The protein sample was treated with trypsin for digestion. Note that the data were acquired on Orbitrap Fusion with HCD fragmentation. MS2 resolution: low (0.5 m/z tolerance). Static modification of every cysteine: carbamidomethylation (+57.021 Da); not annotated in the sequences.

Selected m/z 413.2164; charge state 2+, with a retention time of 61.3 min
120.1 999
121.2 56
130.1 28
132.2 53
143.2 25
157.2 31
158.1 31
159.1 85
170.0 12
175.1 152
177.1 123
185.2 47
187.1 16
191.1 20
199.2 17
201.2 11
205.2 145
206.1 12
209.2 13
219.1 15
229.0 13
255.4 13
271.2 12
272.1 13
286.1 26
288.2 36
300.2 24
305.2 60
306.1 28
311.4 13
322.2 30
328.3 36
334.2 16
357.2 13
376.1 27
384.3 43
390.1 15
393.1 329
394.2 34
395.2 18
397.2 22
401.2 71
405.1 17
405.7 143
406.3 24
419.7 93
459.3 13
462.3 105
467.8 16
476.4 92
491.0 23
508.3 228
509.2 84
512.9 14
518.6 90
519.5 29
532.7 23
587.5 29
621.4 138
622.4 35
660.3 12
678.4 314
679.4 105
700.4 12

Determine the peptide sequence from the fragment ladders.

Since the precursor at m/z 413.2164 has charge 2+, its neutral mass is 824.418 Da.

y series, C-terminal residue first, counted from water plus a proton (19.018):
y1 175.1: +156.1 = R
y2 322.2: +147.1 = F
y3 393.1: +70.9 = A
y4 508.3: +115.2 = D
y5 621.4: +113.1 = L/I
y6 678.4: +57.0 = G
Delta (MH+ - last y): 147.0 = F

Answer: the peptide is FGLDAFR, with calculated mass 824.418 Da. The mass differences alone cannot distinguish L from I.

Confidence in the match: 0.99
Peak identities: 175.1 y1+; 322.2 y2+; 393.1 y3+; 508.3 y4+; 621.4 y5+; 678.4 y6+; 205.2 b2+; 157.2 y1-H2O+; 158.1 y1-NH3+; 305.2 y2-NH3+; 300.2 b3-H2O+; 177.1 a2+; 394.2 y3+ 13C; 509.2 y4+ 13C; 622.4 y5+ 13C; 679.4 y6+ 13C